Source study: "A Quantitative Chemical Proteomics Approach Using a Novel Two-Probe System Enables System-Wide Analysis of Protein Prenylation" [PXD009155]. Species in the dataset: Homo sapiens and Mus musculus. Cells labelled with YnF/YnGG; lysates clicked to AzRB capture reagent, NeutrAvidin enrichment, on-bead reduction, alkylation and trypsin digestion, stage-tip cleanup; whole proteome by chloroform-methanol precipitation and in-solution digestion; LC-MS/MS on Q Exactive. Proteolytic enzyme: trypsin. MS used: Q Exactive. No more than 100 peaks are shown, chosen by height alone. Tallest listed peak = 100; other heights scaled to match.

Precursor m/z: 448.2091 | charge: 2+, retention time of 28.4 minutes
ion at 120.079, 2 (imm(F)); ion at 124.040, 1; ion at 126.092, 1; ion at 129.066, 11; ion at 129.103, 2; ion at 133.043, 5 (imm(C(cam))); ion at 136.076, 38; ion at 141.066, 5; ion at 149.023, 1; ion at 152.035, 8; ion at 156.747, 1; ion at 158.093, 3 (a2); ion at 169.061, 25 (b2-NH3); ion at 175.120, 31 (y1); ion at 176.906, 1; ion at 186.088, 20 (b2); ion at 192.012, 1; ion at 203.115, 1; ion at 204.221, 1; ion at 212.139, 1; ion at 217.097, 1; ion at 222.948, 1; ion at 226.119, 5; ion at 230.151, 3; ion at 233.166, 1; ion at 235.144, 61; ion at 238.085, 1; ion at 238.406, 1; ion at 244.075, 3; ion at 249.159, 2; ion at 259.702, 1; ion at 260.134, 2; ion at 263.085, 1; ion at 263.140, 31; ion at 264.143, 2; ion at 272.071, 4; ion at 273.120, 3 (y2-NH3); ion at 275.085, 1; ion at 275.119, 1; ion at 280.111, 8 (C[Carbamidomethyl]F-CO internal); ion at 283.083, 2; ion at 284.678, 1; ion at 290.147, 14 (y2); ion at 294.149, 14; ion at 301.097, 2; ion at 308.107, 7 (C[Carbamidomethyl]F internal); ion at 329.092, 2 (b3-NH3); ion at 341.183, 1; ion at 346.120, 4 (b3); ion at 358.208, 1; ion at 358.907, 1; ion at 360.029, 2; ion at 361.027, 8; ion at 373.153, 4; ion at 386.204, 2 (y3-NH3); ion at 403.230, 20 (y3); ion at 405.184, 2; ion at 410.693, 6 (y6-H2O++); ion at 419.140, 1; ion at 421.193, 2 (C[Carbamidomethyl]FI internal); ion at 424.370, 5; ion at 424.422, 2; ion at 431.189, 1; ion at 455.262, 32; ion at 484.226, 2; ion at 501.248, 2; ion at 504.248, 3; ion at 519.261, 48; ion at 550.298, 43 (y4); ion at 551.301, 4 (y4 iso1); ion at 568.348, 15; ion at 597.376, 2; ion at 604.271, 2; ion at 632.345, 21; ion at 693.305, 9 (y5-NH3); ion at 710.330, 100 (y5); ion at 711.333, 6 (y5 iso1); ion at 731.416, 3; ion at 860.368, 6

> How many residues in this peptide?
The peptide is 7 residues long.

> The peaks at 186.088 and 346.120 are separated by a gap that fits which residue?
The difference is 160.032, which corresponds to cysteine (C) with carbamidomethylation, residue mass 160.031.

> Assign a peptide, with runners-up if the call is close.
1. GQC[Carbamidomethyl]FIDR (prob. 99%)

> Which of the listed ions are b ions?
b2 and b3.

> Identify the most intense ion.
m/z 710.330, ion y5, the last 5 residues (CFIDR), charge 1+.

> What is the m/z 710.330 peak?
That peak, m/z 710.330, is y5: the last 5 residues (CFIDR), charge 1+.

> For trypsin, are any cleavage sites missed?
It has none.